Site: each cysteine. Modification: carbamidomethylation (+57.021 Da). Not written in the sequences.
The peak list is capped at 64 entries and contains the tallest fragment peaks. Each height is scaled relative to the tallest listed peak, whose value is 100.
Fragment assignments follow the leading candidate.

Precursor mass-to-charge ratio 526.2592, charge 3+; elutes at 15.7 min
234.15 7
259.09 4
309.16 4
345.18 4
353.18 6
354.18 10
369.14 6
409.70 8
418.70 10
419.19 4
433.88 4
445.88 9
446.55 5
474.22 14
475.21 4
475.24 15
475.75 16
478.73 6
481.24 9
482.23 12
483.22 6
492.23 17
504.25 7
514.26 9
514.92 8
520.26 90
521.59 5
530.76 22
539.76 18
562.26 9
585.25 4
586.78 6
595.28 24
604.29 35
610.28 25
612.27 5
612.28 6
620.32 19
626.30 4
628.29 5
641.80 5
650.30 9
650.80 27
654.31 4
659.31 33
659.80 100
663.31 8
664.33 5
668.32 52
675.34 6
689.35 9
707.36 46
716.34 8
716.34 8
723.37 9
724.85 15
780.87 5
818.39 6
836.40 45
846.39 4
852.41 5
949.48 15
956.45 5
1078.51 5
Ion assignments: y2 +SK = 234.15; y4 +EE = 492.23; y5 +K = 620.32; y6 +S = 707.36; y6++ = 354.18; y7 +E = 836.40; y7++ = 418.70; y8 +L = 949.48; y8++ = 475.24; y9 +E = 1078.51; y9++ = 539.76; y10++ +E = 604.29; y11++ +Q = 668.32; y11+++ = 445.88; y12++ +I = 724.85; b5 = 628.29; y3-H2O = 345.18; y4-H2O = 474.22; y6-H2O = 689.35; y7-H2O = 818.39; y7-H2O++ = 409.70; y9-H2O++ = 530.76; y10-H2O++ = 595.28; y11-H2O++ = 659.31; y11-NH3++ = 659.80; y12-NH3++ = 716.34; b3-NH3 = 353.18; b4-H2O = 481.24; b4-NH3 = 482.23; b5-H2O = 610.28; b6-H2O = 723.37; b7-H2O = 852.41; b11-H2O++ = 663.31; prec-H2O+++ = 520.26; EE internal = 259.09; y8++ isotope = 475.75
Best match: QIQEELESKEESK (0.99)
Molecular formula: C65H109N17O28
Calculated monoisotopic mass: 1575.7628 Da
Error: -4.4 ppm
Explained intensity: 80%
Bond coverage: 10 of 12
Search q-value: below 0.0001
Neutral mass: 1575.756 Da
Order not fixed by the main ion series: S12-K13

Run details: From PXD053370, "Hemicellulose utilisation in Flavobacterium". The sample originates from Flavobacterium sp. F52. Experimental condition: strain: DSM2064 (UW101); material: whole cells; medium: minimal A medium with xyloglucan. The enzyme used for digestion was trypsin. Acquisition was done on Orbitrap Fusion.